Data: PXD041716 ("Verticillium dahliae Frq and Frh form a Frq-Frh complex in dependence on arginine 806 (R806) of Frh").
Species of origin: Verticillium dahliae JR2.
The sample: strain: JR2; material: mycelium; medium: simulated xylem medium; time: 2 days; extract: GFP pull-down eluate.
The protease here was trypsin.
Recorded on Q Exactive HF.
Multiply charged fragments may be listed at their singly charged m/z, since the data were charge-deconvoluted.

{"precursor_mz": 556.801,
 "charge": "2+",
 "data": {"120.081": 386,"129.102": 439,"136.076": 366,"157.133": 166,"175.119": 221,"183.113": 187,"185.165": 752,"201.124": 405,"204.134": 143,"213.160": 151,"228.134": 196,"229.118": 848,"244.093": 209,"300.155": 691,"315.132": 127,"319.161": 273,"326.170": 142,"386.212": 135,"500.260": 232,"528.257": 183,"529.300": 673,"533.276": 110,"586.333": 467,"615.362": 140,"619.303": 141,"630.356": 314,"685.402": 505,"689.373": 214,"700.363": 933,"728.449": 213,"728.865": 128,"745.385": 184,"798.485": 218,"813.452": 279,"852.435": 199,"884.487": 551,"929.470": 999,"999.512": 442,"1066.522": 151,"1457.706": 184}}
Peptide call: IDALGNPIDGK
Probability: 0.99
Modified residues: none
Theoretical neutral mass: 1111.5873 Da
Bonds covered: 7 of 10
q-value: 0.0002
From protein: ATP synthase subunit alpha (BJF96_g10129, A0A2J8E1K6)
Location: 151-161
Taxon: Verticillium dahliae
Cleavage: one end was not made by the enzyme
Order not fixed by the main ion series: G5-N6, P7-I8, G10-K11
Matched peaks:
204.13	y2
319.16	y3
529.30	y5
700.36	y7
813.45	y8
884.49	y9
999.51	y10
500.26	y10(2+)
229.12	b2
300.16	b3
129.10	y1-H2O
201.12	a2
326.17	int. PID